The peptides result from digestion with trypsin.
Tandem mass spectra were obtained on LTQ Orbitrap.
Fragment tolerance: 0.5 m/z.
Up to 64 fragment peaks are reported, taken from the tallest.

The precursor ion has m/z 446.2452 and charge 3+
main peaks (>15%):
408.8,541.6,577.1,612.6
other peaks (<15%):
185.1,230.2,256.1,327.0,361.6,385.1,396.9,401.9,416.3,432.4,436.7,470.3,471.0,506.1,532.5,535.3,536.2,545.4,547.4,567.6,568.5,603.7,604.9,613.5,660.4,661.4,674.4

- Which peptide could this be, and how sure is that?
  (ac)-AAAAAHKEEVIGK
Assignment confidence: 99%

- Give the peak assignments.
  401.9 y7(2+), 470.3 y8(2+), 506.1 y9(2+), 541.6 y10(2+), 577.1 y11(2+), 385.1 y11(3+), 612.6 y12(2+), 408.8 y12(3+), 185.1 b2, 256.1 b3

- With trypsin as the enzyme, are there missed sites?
  No cut occurred after K7, so the count is 1.

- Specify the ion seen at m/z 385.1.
  m/z 385.1, ion y11(3+), the last 11 residues (AAAHKEEVIGK), charge 3+.

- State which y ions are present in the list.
  y7, y8, y9, y10, y11 and y12.

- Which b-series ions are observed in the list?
  b2 and b3.